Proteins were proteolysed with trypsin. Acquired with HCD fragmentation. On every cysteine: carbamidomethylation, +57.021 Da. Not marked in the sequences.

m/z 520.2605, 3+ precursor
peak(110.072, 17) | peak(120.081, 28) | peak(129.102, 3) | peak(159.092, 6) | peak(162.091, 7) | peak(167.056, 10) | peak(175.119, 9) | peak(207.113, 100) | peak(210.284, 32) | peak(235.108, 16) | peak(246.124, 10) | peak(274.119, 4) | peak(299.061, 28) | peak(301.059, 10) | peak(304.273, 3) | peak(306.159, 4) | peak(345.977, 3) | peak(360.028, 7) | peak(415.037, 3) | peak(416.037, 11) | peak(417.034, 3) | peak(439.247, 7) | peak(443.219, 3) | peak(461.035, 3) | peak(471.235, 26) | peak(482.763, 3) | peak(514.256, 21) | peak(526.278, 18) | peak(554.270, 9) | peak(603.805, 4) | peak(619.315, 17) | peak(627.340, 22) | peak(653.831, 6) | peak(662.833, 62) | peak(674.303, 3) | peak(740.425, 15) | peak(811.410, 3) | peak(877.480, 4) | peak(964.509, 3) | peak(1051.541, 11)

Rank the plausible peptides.
SFSWSSHLIAHMR
Assignment confidence: very strong

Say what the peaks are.
175.119	y1
306.159	y2
443.219	y3
514.256	y4
627.340	y5
740.425	y6
877.480	y7
439.247	y7²⁺
964.509	y8
482.763	y8²⁺
1051.541	y9
526.278	y9²⁺
619.315	y10²⁺
662.833	y11²⁺
235.108	b2
653.831	y11-H2O²⁺
207.113	a2
246.124	int. SW-CO
274.119	int. SW
110.072	immonium H
120.081	immonium F
159.092	immonium W

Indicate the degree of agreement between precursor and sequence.
The m/z should be 520.2576 in theory, so the error is +5.5 ppm.

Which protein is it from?
Zinc finger protein 606 (ZNF606, Q8WXB4), residues 520 to 532.

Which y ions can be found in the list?
y1, y2, y3, y4, y5, y6, y7, y8, y9, y10 and y11.

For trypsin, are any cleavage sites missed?
None present.